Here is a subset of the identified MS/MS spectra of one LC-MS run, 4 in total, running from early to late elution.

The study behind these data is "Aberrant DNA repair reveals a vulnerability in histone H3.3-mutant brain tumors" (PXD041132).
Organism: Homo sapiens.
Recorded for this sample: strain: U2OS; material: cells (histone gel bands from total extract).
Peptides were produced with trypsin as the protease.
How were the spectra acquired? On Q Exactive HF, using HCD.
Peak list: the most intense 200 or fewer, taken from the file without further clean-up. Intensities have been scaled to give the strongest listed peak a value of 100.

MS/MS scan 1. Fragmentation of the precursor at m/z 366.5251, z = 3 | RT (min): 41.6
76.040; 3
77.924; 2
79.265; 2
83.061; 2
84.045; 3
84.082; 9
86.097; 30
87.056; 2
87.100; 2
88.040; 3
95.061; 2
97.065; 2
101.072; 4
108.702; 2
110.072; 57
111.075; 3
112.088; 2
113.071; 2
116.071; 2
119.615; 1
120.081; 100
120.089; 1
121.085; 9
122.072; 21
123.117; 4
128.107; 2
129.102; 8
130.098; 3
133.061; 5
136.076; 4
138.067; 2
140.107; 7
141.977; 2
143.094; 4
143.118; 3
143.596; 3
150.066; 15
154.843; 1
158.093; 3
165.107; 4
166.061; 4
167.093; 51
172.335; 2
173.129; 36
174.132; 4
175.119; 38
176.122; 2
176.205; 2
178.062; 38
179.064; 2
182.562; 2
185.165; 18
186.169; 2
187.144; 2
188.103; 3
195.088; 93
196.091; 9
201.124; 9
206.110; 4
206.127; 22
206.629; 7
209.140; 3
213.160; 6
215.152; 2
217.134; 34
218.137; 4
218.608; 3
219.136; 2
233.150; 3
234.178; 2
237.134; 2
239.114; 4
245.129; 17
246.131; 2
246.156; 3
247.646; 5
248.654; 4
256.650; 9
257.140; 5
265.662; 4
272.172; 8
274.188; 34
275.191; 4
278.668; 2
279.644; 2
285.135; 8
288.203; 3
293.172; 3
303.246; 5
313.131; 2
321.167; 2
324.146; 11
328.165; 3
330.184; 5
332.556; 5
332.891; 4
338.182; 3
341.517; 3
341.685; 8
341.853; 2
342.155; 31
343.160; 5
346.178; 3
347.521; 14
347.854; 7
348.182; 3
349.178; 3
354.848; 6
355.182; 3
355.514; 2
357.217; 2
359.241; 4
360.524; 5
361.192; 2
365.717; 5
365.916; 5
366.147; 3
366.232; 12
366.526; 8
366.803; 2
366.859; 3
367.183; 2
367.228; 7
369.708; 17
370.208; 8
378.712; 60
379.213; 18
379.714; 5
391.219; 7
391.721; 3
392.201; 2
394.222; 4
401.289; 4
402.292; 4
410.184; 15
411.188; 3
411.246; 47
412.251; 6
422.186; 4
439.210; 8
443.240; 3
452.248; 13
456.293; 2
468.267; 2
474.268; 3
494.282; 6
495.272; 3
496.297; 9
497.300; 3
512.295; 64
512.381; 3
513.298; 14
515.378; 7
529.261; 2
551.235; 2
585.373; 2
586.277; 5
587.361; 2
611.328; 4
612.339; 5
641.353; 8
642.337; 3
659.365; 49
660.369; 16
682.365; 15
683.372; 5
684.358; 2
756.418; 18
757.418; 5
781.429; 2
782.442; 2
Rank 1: GHFPFTHVR
Estimated probability: 99%
Mass error: -2.9 ppm; Species: Homo sapiens; Residues whose order the peaks leave open: none
Marked peaks: {"175.119": "y1", "274.188": "y2", "411.246": "y3", "206.127": "y3^2+", "512.295": "y4", "256.650": "y4^2+", "659.365": "y5", "330.184": "y5^2+", "756.418": "y6", "378.712": "y6^2+", "452.248": "y7^2+", "347.521": "y8^3+", "195.088": "b2", "342.155": "b3", "439.210": "b4", "586.277": "b5", "158.093": "y1-NH3", "394.222": "y3-NH3", "494.282": "y4-H2O", "495.272": "y4-NH3", "247.646": "y4-H2O^2+", "641.353": "y5-H2O", "642.337": "y5-NH3", "369.708": "y6-H2O^2+", "443.240": "y7-H2O^2+", "324.146": "b3-H2O", "167.093": "a2", "360.524": "precursor-H2O^3+", "366.526": "precursor^3+", "209.140": "int HV-CO", "217.134": "int FP-CO", "237.134": "int HV", "239.114": "int TH", "245.129": "int FP", "257.140": "int HF-CO", "285.135": "int HF", "328.165": "int PFT-H2O", "338.182": "int THV", "346.178": "int PFT", "392.201": "int FPF", "110.072": "immonium H", "112.088": "immonium R-NH3", "120.081": "immonium F", "111.075": "immonium H M+1", "121.085": "immonium F M+1", "176.122": "y1 M+1", "196.091": "b2 M+1", "206.629": "y3^2+ M+1", "218.137": "int FP-CO M+1", "246.131": "int FP M+1", "275.191": "y2 M+1", "343.160": "b3 M+1", "347.854": "y8^3+ M+1", "366.859": "precursor^3+ M+1", "370.208": "y6-H2O^2+ M+1", "379.213": "y6^2+ M+1", "379.714": "y6^2+ M+2", "412.251": "y3 M+1", "513.298": "y4 M+1", "660.369": "y5 M+1", "757.418": "y6 M+1"}

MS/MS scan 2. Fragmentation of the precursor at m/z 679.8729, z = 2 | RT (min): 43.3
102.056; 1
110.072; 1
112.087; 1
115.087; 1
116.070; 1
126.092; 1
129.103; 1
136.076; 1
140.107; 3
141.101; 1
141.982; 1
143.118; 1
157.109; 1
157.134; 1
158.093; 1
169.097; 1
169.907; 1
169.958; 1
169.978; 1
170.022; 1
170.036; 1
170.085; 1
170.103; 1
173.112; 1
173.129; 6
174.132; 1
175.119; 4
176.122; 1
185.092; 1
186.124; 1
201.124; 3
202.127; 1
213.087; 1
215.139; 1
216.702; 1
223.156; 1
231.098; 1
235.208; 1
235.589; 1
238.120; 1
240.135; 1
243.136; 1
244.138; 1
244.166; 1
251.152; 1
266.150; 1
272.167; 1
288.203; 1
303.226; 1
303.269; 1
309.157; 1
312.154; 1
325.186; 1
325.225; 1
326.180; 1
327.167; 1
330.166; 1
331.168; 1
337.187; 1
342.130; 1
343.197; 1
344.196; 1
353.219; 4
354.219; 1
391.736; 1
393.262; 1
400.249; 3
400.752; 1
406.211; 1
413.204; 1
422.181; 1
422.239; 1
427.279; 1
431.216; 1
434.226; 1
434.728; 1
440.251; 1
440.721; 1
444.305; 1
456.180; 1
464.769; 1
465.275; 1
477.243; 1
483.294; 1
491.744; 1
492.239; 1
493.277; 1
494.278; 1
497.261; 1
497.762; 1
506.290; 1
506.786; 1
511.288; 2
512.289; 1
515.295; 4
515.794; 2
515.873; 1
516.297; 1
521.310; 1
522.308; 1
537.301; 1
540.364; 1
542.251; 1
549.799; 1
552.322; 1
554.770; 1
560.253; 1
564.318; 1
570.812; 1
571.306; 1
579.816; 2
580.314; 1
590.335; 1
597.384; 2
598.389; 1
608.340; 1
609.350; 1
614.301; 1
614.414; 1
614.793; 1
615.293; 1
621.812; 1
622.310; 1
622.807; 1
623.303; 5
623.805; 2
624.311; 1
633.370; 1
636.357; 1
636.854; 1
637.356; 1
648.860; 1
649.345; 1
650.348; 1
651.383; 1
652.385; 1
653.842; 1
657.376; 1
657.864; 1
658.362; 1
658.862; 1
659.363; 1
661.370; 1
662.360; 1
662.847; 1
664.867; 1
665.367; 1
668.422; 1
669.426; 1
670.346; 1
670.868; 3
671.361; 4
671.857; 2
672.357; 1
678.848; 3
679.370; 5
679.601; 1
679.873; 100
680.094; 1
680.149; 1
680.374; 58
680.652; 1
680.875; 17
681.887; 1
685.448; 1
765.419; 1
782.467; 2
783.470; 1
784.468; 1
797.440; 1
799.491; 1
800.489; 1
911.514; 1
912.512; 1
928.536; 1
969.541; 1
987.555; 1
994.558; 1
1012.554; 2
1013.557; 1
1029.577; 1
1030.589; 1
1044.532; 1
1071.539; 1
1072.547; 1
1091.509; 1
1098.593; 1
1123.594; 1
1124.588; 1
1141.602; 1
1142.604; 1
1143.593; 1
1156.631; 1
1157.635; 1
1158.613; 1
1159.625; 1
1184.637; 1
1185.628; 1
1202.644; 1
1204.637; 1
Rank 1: SLETENAGLRLR
Estimated probability: 99%
Mass error: -0.1 ppm; Species: Homo sapiens; Residues whose order the peaks leave open: G8-L9
Marked peaks: {"175.119": "y1", "288.203": "y2", "444.305": "y3", "614.414": "y5", "685.448": "y6", "799.491": "y7", "400.249": "y7^2+", "928.536": "y8", "464.769": "y8^2+", "1029.577": "y9", "515.295": "y9^2+", "1158.613": "y10", "579.816": "y10^2+", "636.357": "y11^2+", "201.124": "b2", "330.166": "b3", "431.216": "b4", "560.253": "b5", "1071.539": "b10", "1184.637": "b11", "157.109": "y1-H2O", "158.093": "y1-NH3", "427.279": "y3-NH3", "540.364": "y4-NH3", "597.384": "y5-NH3", "668.422": "y6-NH3", "782.467": "y7-NH3", "391.736": "y7-NH3^2+", "911.514": "y8-NH3", "1012.554": "y9-NH3", "506.290": "y9-H2O^2+", "1141.602": "y10-NH3", "570.812": "y10-H2O^2+", "571.306": "y10-NH3^2+", "312.154": "b3-H2O", "413.204": "b4-H2O", "542.251": "b5-H2O", "173.129": "a2", "1156.631": "a11", "670.868": "precursor-H2O^2+", "671.361": "precursor-NH3^2+", "679.873": "precursor^2+", "213.087": "int ET-H2O", "215.139": "int LE-CO", "231.098": "int ET", "243.136": "int LE", "102.056": "immonium E", "112.087": "immonium R-NH3", "174.132": "a2 M+1", "176.122": "y1 M+1", "202.127": "b2 M+1", "331.168": "b3 M+1", "400.752": "y7^2+ M+1", "465.275": "y8^2+ M+1", "515.794": "y9^2+ M+1", "516.297": "y9^2+ M+2", "580.314": "y10^2+ M+1", "598.389": "y5-NH3 M+1", "636.854": "y11^2+ M+1", "637.356": "y11^2+ M+2", "669.426": "y6-NH3 M+1", "671.857": "precursor-NH3^2+ M+1", "672.357": "precursor-NH3^2+ M+2", "680.374": "precursor^2+ M+1", "680.875": "precursor^2+ M+2", "783.470": "y7-NH3 M+1", "784.468": "y7-NH3 M+2", "800.489": "y7 M+1", "912.512": "y8-NH3 M+1", "1013.557": "y9-NH3 M+1", "1030.589": "y9 M+1", "1072.547": "b10 M+1", "1142.604": "y10-NH3 M+1", "1157.635": "a11 M+1", "1159.625": "y10 M+1"}

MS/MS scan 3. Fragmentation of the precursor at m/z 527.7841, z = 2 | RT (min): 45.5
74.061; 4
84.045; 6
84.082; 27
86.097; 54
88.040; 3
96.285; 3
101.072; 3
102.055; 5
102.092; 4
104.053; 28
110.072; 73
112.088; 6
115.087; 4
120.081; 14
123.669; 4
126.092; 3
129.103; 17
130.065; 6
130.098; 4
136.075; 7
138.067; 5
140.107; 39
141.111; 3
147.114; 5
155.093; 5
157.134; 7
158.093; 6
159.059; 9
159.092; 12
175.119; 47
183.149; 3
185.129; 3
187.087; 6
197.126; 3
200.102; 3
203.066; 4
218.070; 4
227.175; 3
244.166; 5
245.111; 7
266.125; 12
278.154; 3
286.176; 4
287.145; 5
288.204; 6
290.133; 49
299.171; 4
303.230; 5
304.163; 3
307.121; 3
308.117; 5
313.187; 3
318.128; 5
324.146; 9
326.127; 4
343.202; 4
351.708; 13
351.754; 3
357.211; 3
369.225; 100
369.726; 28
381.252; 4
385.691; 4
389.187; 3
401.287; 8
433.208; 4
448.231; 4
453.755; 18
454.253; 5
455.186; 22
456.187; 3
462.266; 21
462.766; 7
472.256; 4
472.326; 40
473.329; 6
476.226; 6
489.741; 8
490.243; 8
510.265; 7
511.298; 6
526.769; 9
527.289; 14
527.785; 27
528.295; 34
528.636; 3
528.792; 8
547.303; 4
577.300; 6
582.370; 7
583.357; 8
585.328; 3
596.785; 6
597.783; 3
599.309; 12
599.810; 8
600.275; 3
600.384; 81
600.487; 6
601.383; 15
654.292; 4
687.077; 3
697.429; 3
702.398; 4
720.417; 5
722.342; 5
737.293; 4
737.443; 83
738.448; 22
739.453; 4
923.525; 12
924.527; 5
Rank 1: MWHQALLR
Estimated probability: 99%
Mass error: -0.5 ppm; Species: Homo sapiens; Residues whose order the peaks leave open: none
Marked peaks: {"175.119": "y1", "288.204": "y2", "401.287": "y3", "472.326": "y4", "600.384": "y5", "737.443": "y6", "369.225": "y6^2+", "923.525": "y7", "462.266": "y7^2+", "318.128": "b2", "455.186": "b3", "158.093": "y1-NH3", "583.357": "y5-NH3", "720.417": "y6-NH3", "453.755": "y7-NH3^2+", "290.133": "a2", "527.785": "precursor^2+", "157.134": "int AL-CO", "185.129": "int AL", "200.102": "int QA", "227.175": "int LL", "266.125": "int HQ", "313.187": "int QAL", "324.146": "int WH", "84.045": "immonium Q-NH3", "86.097": "immonium L/I", "101.072": "immonium Q", "104.053": "immonium M", "110.072": "immonium H", "112.088": "immonium R-NH3", "159.092": "immonium W", "369.726": "y6^2+ M+1", "454.253": "y7-NH3^2+ M+1", "456.187": "b3 M+1", "462.766": "y7^2+ M+1", "473.329": "y4 M+1", "601.383": "y5 M+1", "738.448": "y6 M+1", "739.453": "y6 M+2", "924.527": "y7 M+1"}

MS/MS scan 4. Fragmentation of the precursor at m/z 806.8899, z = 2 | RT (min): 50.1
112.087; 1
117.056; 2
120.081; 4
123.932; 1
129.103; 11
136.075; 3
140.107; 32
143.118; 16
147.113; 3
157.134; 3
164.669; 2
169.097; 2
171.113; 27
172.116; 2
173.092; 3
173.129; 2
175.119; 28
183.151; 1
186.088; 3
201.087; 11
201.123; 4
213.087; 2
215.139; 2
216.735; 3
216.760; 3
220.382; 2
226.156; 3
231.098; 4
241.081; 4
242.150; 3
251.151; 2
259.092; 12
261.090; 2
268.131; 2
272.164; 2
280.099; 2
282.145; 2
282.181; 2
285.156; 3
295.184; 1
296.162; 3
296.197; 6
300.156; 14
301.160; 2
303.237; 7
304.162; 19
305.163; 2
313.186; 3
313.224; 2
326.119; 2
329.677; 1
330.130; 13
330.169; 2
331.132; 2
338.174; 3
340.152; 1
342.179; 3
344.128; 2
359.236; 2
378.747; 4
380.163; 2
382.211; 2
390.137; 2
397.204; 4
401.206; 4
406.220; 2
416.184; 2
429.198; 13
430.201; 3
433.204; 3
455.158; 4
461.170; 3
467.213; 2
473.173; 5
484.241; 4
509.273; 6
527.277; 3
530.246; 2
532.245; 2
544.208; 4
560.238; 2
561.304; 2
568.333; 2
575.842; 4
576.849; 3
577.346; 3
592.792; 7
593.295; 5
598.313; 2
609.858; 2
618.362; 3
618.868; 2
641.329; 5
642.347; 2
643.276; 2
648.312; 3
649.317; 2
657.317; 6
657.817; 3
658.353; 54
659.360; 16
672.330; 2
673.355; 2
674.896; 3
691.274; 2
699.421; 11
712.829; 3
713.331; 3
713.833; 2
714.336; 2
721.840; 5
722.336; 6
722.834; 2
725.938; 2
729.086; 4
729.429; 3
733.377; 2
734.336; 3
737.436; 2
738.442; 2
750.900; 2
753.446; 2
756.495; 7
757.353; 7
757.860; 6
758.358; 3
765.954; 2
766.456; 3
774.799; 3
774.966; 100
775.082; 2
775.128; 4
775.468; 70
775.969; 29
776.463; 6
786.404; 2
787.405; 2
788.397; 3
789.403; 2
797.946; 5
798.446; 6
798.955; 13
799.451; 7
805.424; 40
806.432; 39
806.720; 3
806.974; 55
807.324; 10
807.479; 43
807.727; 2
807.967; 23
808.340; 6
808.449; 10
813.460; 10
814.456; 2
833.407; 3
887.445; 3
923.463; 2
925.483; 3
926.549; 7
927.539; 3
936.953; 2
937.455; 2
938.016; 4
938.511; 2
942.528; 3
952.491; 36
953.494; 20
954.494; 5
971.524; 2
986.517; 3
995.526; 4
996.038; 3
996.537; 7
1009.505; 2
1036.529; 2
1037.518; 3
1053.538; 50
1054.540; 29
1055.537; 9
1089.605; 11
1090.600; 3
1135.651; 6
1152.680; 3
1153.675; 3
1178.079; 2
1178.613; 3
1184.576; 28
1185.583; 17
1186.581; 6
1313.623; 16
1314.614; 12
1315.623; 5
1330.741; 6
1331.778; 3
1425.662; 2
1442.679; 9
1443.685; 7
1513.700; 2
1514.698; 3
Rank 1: VAEEMTFFPKEER
Estimated probability: 99%
Mass error: +3.1 ppm; Species: Homo sapiens; Residues whose order the peaks leave open: none
Marked peaks: {"175.119": "y1", "304.162": "y2", "433.204": "y3", "561.304": "y4", "658.353": "y5", "952.491": "y7", "1053.538": "y8", "527.277": "y8^2+", "1184.576": "y9", "592.792": "y9^2+", "1313.623": "y10", "657.317": "y10^2+", "1442.679": "y11", "721.840": "y11^2+", "1513.700": "y12", "757.353": "y12^2+", "171.113": "b2", "300.156": "b3", "429.198": "b4", "560.238": "b5", "416.184": "y3-NH3", "641.329": "y5-NH3", "787.405": "y6-H2O", "788.397": "y6-NH3", "648.312": "y10-H2O^2+", "712.829": "y11-H2O^2+", "713.331": "y11-NH3^2+", "282.145": "b3-H2O", "643.276": "b6-H2O", "143.118": "a2", "272.164": "a3", "401.206": "a4", "532.245": "a5", "173.092": "int AE-CO", "201.087": "int AE", "226.156": "int PK", "231.098": "int EE-CO", "241.081": "int EE-H2O", "259.092": "int EE", "261.090": "int EM", "330.130": "int AEE", "380.163": "int MTF", "390.137": "int EEM", "461.170": "int AEEM", "484.241": "int PKEE", "112.087": "immonium R-NH3", "120.081": "immonium F", "172.116": "b2 M+1", "301.160": "b3 M+1", "305.163": "y2 M+1", "331.132": "int AEE M+1", "430.201": "b4 M+1", "593.295": "y9^2+ M+1", "657.817": "y10^2+ M+1", "659.360": "y5 M+1", "713.833": "y11-NH3^2+ M+1", "714.336": "y11-NH3^2+ M+2", "722.336": "y11^2+ M+1", "722.834": "y11^2+ M+2", "757.860": "y12^2+ M+1", "758.358": "y12^2+ M+2", "789.403": "y6-NH3 M+1", "953.494": "y7 M+1", "954.494": "y7 M+2", "1054.540": "y8 M+1", "1055.537": "y8 M+2", "1185.583": "y9 M+1", "1186.581": "y9 M+2", "1443.685": "y11 M+1", "1514.698": "y12 M+1"}